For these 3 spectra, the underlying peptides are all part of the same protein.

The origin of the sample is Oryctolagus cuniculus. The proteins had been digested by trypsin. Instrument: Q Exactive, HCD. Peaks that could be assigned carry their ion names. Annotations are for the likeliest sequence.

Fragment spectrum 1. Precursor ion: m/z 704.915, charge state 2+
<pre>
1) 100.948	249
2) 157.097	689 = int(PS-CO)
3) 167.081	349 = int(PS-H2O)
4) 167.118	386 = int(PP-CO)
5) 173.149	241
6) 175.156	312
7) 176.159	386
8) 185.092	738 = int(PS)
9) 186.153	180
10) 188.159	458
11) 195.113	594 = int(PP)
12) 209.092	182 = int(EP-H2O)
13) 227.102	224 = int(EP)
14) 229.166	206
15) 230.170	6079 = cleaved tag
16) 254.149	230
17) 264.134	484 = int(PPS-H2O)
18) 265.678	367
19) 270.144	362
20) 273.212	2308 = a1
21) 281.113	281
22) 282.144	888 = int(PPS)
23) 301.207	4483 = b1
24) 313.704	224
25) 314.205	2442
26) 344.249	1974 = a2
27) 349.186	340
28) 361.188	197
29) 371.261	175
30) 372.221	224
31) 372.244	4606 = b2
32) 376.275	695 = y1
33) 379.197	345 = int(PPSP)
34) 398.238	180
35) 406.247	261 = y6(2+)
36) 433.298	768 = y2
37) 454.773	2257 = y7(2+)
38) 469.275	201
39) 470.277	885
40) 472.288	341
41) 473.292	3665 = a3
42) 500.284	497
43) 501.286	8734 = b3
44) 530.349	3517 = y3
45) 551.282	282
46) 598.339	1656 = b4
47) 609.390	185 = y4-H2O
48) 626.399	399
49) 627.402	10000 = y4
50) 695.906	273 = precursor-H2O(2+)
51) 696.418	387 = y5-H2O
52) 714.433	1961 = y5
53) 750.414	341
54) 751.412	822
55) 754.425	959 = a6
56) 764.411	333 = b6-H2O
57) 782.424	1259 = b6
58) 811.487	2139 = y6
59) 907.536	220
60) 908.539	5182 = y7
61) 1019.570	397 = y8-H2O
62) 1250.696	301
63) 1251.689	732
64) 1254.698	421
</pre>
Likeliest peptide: (tmt)-AAEPPSPPGK(tmt)
Estimated probability: 99%

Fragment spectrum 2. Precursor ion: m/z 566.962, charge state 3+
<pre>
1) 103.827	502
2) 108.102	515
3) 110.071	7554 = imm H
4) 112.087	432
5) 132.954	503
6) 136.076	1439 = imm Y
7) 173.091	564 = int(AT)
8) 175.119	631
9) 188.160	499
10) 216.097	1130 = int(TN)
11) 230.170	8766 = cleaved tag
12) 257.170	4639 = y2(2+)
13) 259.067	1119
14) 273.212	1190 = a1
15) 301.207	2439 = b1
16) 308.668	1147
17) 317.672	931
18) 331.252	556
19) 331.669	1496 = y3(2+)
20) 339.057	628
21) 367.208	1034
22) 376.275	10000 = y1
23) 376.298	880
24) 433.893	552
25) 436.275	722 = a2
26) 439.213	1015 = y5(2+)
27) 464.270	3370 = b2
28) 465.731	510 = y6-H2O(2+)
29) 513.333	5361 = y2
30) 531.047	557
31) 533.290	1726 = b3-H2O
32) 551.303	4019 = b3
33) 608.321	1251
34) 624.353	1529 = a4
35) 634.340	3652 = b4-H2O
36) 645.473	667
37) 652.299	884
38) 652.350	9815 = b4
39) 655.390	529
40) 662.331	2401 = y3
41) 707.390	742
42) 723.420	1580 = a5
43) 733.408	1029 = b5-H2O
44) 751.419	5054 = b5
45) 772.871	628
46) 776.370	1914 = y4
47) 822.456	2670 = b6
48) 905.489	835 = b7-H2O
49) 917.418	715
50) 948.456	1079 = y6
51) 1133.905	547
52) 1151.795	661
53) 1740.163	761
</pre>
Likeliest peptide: (tmt)-AYSTVATNC(mmts)HK(tmt)
Estimated probability: 99%

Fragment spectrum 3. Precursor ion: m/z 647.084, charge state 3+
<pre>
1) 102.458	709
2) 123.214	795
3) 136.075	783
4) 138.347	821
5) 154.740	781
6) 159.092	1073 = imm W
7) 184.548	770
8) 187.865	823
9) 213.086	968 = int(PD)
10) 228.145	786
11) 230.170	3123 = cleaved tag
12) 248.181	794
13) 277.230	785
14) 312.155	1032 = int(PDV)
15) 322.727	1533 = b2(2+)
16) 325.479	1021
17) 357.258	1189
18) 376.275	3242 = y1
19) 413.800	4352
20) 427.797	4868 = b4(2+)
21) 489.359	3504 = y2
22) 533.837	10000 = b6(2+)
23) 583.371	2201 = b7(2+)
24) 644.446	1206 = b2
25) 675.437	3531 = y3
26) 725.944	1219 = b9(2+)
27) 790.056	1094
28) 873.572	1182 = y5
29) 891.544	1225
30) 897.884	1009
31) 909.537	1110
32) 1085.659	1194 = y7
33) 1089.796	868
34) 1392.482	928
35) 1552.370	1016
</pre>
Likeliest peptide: (tmt)-GK(tmt)PIPDVVWLK(tmt)
Estimated probability: 99%

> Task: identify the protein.
Titin (Q28733).